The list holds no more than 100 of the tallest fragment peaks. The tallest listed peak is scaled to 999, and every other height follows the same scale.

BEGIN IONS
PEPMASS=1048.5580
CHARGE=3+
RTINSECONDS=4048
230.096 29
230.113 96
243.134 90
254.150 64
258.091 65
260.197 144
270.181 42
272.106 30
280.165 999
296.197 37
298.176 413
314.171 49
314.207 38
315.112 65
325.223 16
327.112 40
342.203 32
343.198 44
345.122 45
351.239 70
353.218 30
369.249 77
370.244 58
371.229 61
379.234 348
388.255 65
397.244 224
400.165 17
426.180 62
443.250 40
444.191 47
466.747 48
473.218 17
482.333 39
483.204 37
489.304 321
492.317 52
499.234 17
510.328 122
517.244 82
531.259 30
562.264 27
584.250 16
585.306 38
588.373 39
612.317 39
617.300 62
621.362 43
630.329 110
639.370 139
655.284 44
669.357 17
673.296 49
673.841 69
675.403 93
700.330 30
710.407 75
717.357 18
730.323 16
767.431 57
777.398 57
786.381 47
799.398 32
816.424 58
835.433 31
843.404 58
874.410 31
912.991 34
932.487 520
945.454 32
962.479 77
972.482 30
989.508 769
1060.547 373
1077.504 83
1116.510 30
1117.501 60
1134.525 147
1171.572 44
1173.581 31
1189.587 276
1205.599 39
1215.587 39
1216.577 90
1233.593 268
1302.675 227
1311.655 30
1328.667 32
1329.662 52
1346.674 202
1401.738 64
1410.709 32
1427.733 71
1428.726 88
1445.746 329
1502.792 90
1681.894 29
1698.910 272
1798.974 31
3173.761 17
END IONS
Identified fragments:
280.165 PVT-H2O internal
989.508 y9
932.487 y8
298.176 PVT internal
1060.547 y10
1445.746 b14
489.304 y4
1189.587 y11
1698.910 y16
1233.593 b12
1302.675 y12
397.244 VPVT internal
1346.674 b13
1134.525 b11
260.197 y2
639.370 PVTVLE internal
510.328 PVTVL internal
630.329 b6
230.113 TQ internal
675.403 y6
1216.577 b12-NH3
1502.792 y14
243.134 LE internal
1428.726 b14-NH3
1077.504 b10
517.244 b5
369.249 GVLV internal
962.479 b9
1427.733 b14-H2O
258.091 PC[Carbamidomethyl] internal
315.112 GPC[Carbamidomethyl] internal
388.255 y3
1401.738 y13
371.229 y3-NH3
1117.501 b11-NH3
370.244 y3-H2O
777.398 b7
1329.662 b13-NH3
673.296 PC[Carbamidomethyl]SVTQ internal
314.171 LEA internal
466.747 y8²⁺
444.191 PC[Carbamidomethyl]SV internal
345.122 PC[Carbamidomethyl]S internal
343.198 TQI internal
1171.572 y11-H2O
270.181 GVL internal
327.112 PC[Carbamidomethyl]S-H2O internal
443.250 TVLE internal
1215.587 b12-H2O
612.317 b6-H2O
588.373 y5
1205.599 a12
314.207 TVL internal
296.197 VPV internal
1328.667 b13-H2O
342.203 VLE internal
945.454 b9-NH3
874.410 b8-NH3
835.433 y7
972.482 y9-NH3
1116.510 b11-H2O
1681.894 y16-NH3
230.096 PC[Carbamidomethyl]-CO internal
499.234 b5-H2O
Best match: VGMTQIFNADGVLVPVTVLEAGPC[Carbamidomethyl]SVTQIK
Chance of being right: 99%
PTMs: carbamidomethylation on C24 | Molecular formula: C139H231N35O43S2 | Calculated monoisotopic mass: 3142.6406 Da | Error: +3.7 ppm | Matched intensity: 83% | Bonds covered: 22 of 29 | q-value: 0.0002 | Protein match: Large ribosomal subunit protein uL3 (rplC, C7GD05) | Residues whose order the peaks leave open: V1-Q5, N8-A9, P15-V16, I29-K30

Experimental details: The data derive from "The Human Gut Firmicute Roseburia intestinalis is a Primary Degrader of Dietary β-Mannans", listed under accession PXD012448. The sample under study is from Roseburia intestinalis L1-82. Recorded for this sample: strain: L1-82; genome: PRJNA30005; medium: YCFA with 0.5% acetylated galactoglucomannan; time: mid-exponential phase. Proteins were cut into peptides with trypsin. Fragmentation was carried out by HCD, with Q Exactive as the instrument.